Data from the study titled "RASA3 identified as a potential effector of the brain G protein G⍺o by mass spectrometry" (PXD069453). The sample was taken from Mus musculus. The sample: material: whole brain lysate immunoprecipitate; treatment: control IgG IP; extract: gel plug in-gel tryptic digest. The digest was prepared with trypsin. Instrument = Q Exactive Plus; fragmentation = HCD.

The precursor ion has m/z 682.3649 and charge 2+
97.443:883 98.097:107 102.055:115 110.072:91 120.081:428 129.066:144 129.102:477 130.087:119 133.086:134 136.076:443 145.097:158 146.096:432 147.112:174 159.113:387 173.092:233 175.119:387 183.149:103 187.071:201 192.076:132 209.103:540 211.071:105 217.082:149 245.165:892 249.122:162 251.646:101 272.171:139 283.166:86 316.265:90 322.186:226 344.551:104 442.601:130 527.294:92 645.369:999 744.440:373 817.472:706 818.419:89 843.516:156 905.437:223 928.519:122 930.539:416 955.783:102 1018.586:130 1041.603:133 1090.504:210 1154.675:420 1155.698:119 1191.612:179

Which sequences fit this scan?
TASSSSVVPYLPR - very strong

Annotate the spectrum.
136.076  imm Y
145.097  a_2+
173.092  b_2+
175.119  y_1+
272.171  y_2+
645.369  y_5+
744.440  y_6+
843.516  y_7+
930.539  y_8+

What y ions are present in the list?
y1, y2, y5, y6, y7 and y8.

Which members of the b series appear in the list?
b2.

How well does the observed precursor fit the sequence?
theoretical_mz=682.3644; error=+0.7 ppm.